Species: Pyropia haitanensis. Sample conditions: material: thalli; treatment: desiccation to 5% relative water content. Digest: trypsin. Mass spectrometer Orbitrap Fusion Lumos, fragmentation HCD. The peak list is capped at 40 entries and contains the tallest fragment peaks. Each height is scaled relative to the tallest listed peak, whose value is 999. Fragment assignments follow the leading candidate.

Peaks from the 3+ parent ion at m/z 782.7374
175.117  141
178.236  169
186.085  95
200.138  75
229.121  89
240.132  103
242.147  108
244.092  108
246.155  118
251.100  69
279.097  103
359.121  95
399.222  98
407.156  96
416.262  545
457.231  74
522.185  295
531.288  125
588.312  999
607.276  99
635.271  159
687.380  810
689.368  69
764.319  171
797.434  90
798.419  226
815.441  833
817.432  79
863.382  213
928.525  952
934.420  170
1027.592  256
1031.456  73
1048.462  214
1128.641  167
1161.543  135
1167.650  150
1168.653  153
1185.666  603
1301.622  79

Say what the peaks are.
y1 175.117
int(DI) 229.121
int(DQ) 244.092
y2 246.155
a2 251.100
b2 279.097
int(DQD) 359.121
y8-H2O++ 399.222
b3 407.156
y4 416.262
int(DIEV) 457.231
b4 522.185
y5 531.288
y6 588.312
a5 607.276
b5 635.271
y7 687.380
b6 764.319
y8-H2O 797.434
y8-NH3 798.419
y8 815.441
b7 863.382
y9 928.525
b8 934.420
y10 1027.592
b9 1048.462
y11 1128.641
b10 1161.543
y12-H2O 1167.650
y12-H2O isotope 1168.653
y12 1185.666

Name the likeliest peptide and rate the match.
YDQDIEVANIGTVLQVGDGIAR - 0.99

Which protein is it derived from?
ATP synthase subunit alpha, chloroplastic (atpA, M9PQN6), residues 20 to 41.